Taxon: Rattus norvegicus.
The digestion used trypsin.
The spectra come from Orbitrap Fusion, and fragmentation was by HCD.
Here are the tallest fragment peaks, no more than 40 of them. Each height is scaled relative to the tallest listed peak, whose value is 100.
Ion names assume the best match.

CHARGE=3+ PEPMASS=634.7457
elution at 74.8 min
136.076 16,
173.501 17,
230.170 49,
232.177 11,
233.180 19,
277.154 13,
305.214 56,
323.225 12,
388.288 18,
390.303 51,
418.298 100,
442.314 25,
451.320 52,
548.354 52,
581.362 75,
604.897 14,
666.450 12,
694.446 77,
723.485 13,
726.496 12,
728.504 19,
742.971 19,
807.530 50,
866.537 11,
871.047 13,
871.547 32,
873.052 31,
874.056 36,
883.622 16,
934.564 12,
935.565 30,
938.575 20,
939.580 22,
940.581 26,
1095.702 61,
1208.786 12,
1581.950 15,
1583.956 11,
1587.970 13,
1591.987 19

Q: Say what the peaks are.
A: 136.08 -> Imm-Y | 277.15 -> internal YL | 305.21 -> cleaved tag | 390.30 -> a1 | 418.30 -> b1 | 442.31 -> y2++ | 451.32 -> y1 | 548.35 -> y4++ | 581.36 -> b2 | 604.90 -> y5++ | 666.45 -> a3 | 694.45 -> b3 | 742.97 -> y7++ | 807.53 -> b4 | 883.62 -> y2 | 1095.70 -> y4 | 1208.79 -> y5

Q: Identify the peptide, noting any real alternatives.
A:
  (tmtpro)-IYLLPDK(tmtpro)K(tmtpro)	99%